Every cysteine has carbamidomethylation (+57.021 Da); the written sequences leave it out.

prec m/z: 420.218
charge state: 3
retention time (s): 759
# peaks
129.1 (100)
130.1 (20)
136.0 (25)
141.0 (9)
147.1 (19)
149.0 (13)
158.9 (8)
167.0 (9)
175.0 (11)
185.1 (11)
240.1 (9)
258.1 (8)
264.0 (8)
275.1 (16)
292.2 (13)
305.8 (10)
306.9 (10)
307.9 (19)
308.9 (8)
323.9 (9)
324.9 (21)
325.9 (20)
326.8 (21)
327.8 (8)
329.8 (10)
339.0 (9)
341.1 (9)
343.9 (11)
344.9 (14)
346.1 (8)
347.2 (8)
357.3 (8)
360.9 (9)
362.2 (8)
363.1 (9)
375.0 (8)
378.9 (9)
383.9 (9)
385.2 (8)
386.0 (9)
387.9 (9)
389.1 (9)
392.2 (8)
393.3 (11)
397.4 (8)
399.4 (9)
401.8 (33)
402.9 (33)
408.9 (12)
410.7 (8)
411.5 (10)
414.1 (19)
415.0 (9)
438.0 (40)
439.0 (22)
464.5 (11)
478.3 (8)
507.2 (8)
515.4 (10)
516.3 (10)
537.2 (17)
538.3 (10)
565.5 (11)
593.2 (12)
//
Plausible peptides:
* KTTM[Oxidation]DEVYKK 99%
Modifications: oxidation on M4 | Molecular formula: C54H91N13O19S | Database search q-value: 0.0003 | From protein: Rab GDP dissociation inhibitor (A0A913XNJ2) | Position in protein: 174-183 | Species: Exaiptasia diaphana | Stretches of unproven order: K1-T2, T3-D5
Peak assignments: 129.1 = y1-H2O | 438.0 = y3 | 136.0 = immonium Y | 147.1 = y1 | 537.2 = y4 | 275.1 = y2 | 593.2 = b5 | 515.4 = y8²⁺ | 258.1 = y2-NH3

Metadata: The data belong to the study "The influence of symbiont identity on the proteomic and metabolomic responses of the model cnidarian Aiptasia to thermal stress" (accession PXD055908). Organism(s): Exaiptasia diaphana. Peptides were produced with trypsin as the protease. Spectra were recorded on Orbitrap Fusion Lumos using HCD fragmentation. Expect fragment mass errors of up to 0.5 m/z.